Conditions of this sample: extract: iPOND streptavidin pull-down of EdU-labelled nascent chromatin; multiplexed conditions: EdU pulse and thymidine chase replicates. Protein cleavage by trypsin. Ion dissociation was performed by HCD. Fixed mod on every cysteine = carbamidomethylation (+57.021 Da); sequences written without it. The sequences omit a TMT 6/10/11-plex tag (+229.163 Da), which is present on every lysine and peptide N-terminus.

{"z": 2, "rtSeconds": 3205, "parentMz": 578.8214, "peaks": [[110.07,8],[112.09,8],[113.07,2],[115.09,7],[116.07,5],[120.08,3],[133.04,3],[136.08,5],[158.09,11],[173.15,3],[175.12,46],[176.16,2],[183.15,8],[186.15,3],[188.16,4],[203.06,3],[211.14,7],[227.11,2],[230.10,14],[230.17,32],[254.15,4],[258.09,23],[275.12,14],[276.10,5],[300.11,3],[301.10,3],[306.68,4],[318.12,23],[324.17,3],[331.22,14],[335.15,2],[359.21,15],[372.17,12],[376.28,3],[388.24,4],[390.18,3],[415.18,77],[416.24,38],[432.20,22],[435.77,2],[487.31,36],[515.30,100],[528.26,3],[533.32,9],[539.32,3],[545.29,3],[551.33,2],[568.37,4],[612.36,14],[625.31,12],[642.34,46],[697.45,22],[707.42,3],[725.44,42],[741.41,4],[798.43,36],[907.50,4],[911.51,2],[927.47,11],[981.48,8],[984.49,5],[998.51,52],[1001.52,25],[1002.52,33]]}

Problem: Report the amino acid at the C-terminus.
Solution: That is arginine (R).

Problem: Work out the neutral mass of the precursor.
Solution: The m/z less the proton mass (1.00728), all multiplied by 2, is 1155.628 Da.

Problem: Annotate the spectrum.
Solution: [(112.09, "immonium R-17"), (133.04, "immonium C(cam)"), (158.09, "y1-17"), (175.12, "y1"), (183.15, "int. PL-28"), (211.14, "int. PL"), (230.10, "int. PC-28"), (230.17, "intact tag"), (254.15, "int. GVP"), (258.09, "int. PC"), (318.12, "y2-17"), (331.22, "a1"), (335.15, "y2"), (359.21, "b1"), (388.24, "a2"), (415.18, "y3-17"), (416.24, "b2"), (432.20, "y3"), (487.31, "a3"), (515.30, "b3"), (528.26, "y4-17"), (545.29, "y4"), (612.36, "b4"), (625.31, "y5-17"), (642.34, "y5"), (697.45, "a5"), (725.44, "b5"), (741.41, "y6"), (798.43, "y7")]

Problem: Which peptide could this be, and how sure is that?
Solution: EGVPLPCR
Probability correct: 99%

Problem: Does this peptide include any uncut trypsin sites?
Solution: Missed cleavages: none.

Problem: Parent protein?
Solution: Large ribosomal subunit protein uL11m (mRpL11, Q9VFJ2), residues 66 to 73.

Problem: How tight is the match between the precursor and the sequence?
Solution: The calculated m/z is 578.8209, so the error is +0.8 ppm.